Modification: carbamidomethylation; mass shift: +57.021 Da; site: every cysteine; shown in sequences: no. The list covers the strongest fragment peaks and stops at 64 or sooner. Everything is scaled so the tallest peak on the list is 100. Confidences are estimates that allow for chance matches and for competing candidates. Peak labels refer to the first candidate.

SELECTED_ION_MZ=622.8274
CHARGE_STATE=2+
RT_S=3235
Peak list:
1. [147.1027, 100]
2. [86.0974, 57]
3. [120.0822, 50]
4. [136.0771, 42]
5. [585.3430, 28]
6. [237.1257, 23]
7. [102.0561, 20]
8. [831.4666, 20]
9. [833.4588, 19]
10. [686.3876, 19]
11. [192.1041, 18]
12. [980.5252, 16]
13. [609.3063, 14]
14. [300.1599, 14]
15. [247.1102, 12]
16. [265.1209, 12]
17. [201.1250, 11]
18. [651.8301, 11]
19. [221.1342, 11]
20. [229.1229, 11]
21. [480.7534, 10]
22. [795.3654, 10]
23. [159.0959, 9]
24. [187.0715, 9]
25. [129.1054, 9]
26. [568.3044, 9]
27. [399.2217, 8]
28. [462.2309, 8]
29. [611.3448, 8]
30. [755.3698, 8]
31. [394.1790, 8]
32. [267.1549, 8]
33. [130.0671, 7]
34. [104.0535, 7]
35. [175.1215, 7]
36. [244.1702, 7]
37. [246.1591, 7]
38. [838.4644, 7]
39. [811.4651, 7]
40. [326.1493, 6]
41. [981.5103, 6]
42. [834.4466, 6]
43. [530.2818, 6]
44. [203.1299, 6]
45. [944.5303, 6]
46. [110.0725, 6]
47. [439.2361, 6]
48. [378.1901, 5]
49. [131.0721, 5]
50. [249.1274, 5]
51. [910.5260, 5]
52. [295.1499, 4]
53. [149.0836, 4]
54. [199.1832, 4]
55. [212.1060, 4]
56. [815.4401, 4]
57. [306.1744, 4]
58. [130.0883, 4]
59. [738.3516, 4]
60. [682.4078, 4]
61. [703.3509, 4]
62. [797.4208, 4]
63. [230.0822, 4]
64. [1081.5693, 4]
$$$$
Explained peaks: 585.3430 -> y(5) | 686.3876 -> y(6) +T | 833.4588 -> y(7) +F | 980.5252 -> y(8) +F | 1081.5693 -> y(9) +T | 265.1209 -> b(2) +YT | 130.0883 -> y(1)-NH3 | 568.3044 -> y(5)-NH3 | 815.4401 -> y(7)-H2O | 247.1102 -> b(2)-H2O | 394.1790 -> b(3)-H2O | 237.1257 -> a(2) | 326.1493 -> internal-PNN | 439.2361 -> internal-PNNI | 86.0974 -> L/I immonium | 120.0822 -> F immonium | 136.0771 -> Y immonium
Call: YTFFTPNNIK
Conf.: 0.99
Mods: none
Backbone bonds with an ion: 5 of 9
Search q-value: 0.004
Protein's organism: Homo sapiens
Measured neutral mass: 1243.640 Da
Termini: one end was not made by the enzyme
Residues the ladder does not order: P6-K10

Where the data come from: Sample organism: Homo sapiens. Recorded for this sample: strain: HK-2; material: cells. The digest was prepared with trypsin. Tandem mass spectra were obtained on Q Exactive by means of HCD fragmentation.